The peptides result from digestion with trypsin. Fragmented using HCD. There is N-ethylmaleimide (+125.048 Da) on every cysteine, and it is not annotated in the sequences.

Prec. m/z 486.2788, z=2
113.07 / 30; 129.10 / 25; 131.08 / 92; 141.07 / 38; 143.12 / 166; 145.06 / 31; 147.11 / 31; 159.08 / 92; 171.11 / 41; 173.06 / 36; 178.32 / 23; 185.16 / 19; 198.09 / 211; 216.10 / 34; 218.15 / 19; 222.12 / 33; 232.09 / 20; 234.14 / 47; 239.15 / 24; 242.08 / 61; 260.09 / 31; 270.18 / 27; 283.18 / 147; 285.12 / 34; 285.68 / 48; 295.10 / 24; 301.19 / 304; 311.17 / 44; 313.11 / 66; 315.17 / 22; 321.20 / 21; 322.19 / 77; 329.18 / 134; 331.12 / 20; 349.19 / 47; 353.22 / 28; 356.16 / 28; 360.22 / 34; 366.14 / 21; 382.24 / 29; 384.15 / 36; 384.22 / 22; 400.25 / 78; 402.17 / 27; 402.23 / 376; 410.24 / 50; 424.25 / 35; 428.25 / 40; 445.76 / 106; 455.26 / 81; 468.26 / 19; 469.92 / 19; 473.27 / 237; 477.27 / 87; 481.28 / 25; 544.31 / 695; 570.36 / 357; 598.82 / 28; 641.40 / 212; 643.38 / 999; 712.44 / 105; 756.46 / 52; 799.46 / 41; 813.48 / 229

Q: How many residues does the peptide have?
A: Length: 11 residues.

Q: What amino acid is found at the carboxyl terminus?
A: K, lysine.

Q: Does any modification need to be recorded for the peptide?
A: No.

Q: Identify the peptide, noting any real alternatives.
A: GTGIVAAPASK
Confidence: confident

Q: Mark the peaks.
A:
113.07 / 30 [unassigned]; 129.10 / 25 [y_1-H2O]; 131.08 / 92 [a_2]; 141.07 / 38 [b_2-H2O]; 143.12 / 166 [internal-GI-CO]; 145.06 / 31 [unassigned]; 147.11 / 31 [y_1]; 159.08 / 92 [b_2]; 171.11 / 41 [internal-GI]; 173.06 / 36 [unassigned]; 178.32 / 23 [unassigned]; 185.16 / 19 [unassigned]; 198.09 / 211 [b_3-H2O]; 216.10 / 34 [b_3]; 218.15 / 19 [unassigned]; 222.12 / 33 [unassigned]; 232.09 / 20 [unassigned]; 234.14 / 47 [y_2]; 239.15 / 24 [unassigned]; 242.08 / 61 [unassigned]; 260.09 / 31 [unassigned]; 270.18 / 27 [internal-GIV]; 283.18 / 147 [unassigned]; 285.12 / 34 [unassigned]; 285.68 / 48 [unassigned]; 295.10 / 24 [unassigned]; 301.19 / 304 [a_4]; 311.17 / 44 [b_4-H2O]; 313.11 / 66 [unassigned]; 315.17 / 22 [unassigned]; 321.20 / 21 [unassigned]; 322.19 / 77 [y_7 2+]; 329.18 / 134 [b_4]; 331.12 / 20 [unassigned]; 349.19 / 47 [unassigned]; 353.22 / 28 [unassigned]; 356.16 / 28 [unassigned]; 360.22 / 34 [unassigned]; 366.14 / 21 [unassigned]; 382.24 / 29 [unassigned]; 384.15 / 36 [unassigned]; 384.22 / 22 [y_4-H2O]; 400.25 / 78 [a_5]; 402.17 / 27 [unassigned]; 402.23 / 376 [y_4]; 410.24 / 50 [b_5-H2O]; 424.25 / 35 [unassigned]; 428.25 / 40 [b_5]; 445.76 / 106 [unassigned]; 455.26 / 81 [y_5-H2O]; 468.26 / 19 [unassigned]; 469.92 / 19 [unassigned]; 473.27 / 237 [y_5]; 477.27 / 87 [unassigned]; 481.28 / 25 [b_6-H2O]; 544.31 / 695 [y_6]; 570.36 / 357 [unassigned]; 598.82 / 28 [unassigned]; 641.40 / 212 [unassigned]; 643.38 / 999 [y_7]; 712.44 / 105 [unassigned]; 756.46 / 52 [y_8]; 799.46 / 41 [unassigned]; 813.48 / 229 [y_9]

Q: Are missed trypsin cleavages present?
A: Count: 0.